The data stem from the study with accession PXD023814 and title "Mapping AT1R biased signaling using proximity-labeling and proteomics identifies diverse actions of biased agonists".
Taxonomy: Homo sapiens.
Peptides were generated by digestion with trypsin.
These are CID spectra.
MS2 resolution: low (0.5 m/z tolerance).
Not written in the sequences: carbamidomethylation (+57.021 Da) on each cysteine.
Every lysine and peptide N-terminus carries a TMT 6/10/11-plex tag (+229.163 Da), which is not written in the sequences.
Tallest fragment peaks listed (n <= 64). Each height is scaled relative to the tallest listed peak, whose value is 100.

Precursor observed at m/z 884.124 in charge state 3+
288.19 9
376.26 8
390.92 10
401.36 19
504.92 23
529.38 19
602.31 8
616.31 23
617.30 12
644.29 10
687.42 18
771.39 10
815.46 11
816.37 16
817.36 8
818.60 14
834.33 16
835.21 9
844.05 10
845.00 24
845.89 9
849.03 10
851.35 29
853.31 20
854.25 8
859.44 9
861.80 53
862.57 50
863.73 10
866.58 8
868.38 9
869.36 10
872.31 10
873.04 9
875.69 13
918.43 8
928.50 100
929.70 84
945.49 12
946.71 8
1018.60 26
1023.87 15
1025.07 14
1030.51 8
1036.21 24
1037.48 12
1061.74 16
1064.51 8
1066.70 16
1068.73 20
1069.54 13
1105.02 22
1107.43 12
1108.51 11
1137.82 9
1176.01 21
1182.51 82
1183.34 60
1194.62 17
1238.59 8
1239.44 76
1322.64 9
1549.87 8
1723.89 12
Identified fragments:
288.19 y2
401.36 y3
529.38 y4
616.31 y5
617.30 y5 M+1
644.29 b4
687.42 y6
815.46 b6
816.37 y7
817.36 y7 M+1
861.80 y15 2+
928.50 b7
945.49 y8
1061.74 b18 2+
1182.51 b20 2+
Sequence: VMAINGIPTEDSTFEEASQLLR [0.99]
Modifications: only the fixed ones
Theoretical neutral mass: 2649.3523 Da
Order not shown by the fragments: V1-I4, N5-G6, P8-F14, L21-R22